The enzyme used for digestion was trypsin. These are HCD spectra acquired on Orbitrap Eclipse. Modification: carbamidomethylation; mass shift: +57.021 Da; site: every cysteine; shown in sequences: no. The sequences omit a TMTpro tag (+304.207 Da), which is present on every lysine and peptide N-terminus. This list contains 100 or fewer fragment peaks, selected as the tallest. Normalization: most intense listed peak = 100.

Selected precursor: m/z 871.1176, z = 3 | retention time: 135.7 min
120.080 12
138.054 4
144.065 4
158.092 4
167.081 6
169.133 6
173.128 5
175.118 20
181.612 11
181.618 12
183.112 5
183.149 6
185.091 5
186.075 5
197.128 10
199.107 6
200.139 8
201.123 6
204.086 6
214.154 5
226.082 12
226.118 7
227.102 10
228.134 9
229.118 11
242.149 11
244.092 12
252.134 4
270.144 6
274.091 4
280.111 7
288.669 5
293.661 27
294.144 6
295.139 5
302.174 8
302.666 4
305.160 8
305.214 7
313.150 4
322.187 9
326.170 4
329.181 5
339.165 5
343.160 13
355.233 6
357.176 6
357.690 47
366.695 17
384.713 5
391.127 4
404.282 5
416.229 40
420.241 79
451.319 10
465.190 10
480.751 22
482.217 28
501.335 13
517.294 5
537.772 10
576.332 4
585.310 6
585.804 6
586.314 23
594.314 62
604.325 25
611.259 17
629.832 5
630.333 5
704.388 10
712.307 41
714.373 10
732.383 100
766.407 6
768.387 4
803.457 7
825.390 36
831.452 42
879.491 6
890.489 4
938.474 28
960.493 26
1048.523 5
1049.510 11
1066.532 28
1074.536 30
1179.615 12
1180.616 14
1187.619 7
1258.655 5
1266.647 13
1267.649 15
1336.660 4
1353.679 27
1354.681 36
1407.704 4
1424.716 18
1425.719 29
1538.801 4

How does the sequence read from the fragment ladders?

The neutral mass is 2610.331 Da for the 3+ precursor at m/z 871.1176.

Here is the y series, read from the C-terminus and starting from water plus a proton (19.018):
y1 175.118: +156.100 = R
y2 322.187: +147.069 = F
y3 482.217: +160.030 = C(+57.02)
y4 611.259: +129.042 = E
y5 712.307: +101.048 = T
y6 825.390: +113.083 = L/I
y7 938.474: +113.084 = L/I
y8 1066.532: +128.058 = Q
y9 1179.615: +113.083 = L/I
y10 1266.647: +87.032 = S
y11 1353.679: +87.032 = S
y12 1424.716: +71.037 = A
Remaining mass between the last y ion and MH+: 1186.62 = a stretch of undetermined residues

Here is the b series, read from the N-terminus and starting from a proton (1.007):
b1 420.241: +419.234 = D with the terminal +304.21
b2 517.294: +97.053 = P
b3 604.325: +87.031 = S
b4 732.383: +128.058 = Q
b5 831.452: +99.069 = V
b6 960.493: +129.041 = E
b7 1074.536: +114.043 = N
b8 1187.619: +113.083 = L/I
b9 1258.655: +71.036 = A

The matching peptide is DPSQVENLASSLQLITECFR; 2610.328 Da is its calculated mass. Caveat: nothing in these steps tells L from I.

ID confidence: 0.99
Labelled peaks: 120.080 [Imm-F]; 158.092 [y1-NH3+]; 167.081 [int(PS-H2O)]; 173.128 [int(SL-CO)]; 175.118 [y1+]; 183.112 [int(SL-H2O)]; 185.091 [int(PS)]; 200.139 [int(QV-CO)]; 201.123 [int(SL)]; 214.154 [int(LQ-CO)]; 226.082 [int(EN-H2O)]; 228.134 [int(QV)]; 229.118 [int(VE)]; 242.149 [int(LQ)]; 244.092 [int(EN)]; 295.139 [int(PSQ-H2O)]; 305.160 [y2-NH3+]; 305.214 [tag ion]; 313.150 [int(PSQ)]; 322.187 [y2+]; 329.181 [int(SLQ)]; 339.165 [int(QVE-H2O)]; 343.160 [int(VEN)]; 355.233 [int(LQL)]; 357.176 [int(QVE)]; 391.127 [int(TEC)]; 420.241 [b1+]; 465.190 [y3-NH3+]; 482.217 [y3+]; 517.294 [b2+]; 576.332 [a3+]; 586.314 [b3-H2O+]; 604.325 [b3+]; 611.259 [y4+]; 704.388 [a4+]; 712.307 [y5+]; 714.373 [b4-H2O+]; 732.383 [b4+]; 803.457 [a5+]; 825.390 [y6+]; 831.452 [b5+]; 938.474 [y7+]; 960.493 [b6+]; 1048.523 [y8-H2O+]; 1049.510 [y8-NH3+]; 1066.532 [y8+]; 1074.536 [b7+]; 1179.615 [y9+]; 1180.616 [y9+ M+1]; 1187.619 [b8+]; 1258.655 [b9+]; 1266.647 [y10+]; 1267.649 [y10+ M+1]; 1336.660 [y11-NH3+]; 1353.679 [y11+]; 1354.681 [y11+ M+1]; 1424.716 [y12+]; 1425.719 [y12+ M+1]